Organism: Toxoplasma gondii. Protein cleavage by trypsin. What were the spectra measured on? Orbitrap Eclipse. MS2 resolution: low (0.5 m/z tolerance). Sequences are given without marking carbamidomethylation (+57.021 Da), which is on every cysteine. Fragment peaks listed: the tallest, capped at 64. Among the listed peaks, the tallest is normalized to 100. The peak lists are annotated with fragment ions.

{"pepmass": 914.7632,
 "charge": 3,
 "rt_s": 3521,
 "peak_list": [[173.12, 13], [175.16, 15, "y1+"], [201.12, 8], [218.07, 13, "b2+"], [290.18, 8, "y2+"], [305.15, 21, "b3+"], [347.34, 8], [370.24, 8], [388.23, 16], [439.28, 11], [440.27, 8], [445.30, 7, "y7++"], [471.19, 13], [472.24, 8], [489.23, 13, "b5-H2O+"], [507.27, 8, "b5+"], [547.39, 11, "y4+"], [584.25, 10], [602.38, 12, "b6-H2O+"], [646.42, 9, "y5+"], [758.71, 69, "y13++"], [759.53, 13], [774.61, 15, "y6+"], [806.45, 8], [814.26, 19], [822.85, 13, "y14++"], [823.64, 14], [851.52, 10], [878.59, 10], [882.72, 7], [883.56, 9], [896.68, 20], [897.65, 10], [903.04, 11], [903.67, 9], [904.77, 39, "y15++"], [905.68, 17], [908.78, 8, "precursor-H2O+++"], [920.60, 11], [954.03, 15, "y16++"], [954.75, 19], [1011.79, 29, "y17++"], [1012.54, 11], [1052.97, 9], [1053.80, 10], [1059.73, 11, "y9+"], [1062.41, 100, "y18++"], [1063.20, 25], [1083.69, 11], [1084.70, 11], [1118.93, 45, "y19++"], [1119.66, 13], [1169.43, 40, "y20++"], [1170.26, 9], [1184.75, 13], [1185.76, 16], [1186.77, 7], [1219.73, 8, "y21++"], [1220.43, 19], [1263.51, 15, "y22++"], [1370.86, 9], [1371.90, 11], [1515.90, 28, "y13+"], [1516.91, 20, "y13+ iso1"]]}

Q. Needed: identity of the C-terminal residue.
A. The residue is arginine (R).

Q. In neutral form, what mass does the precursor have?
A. (m/z − 1.00728) × 3 = 2741.268 Da.

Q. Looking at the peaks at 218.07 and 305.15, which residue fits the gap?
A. The gap comes to 87.08. The residue that fits is serine (S), residue mass 87.03.

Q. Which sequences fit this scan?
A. CGSTTITDVYEPTEEGLDKVKEDR, probability 99%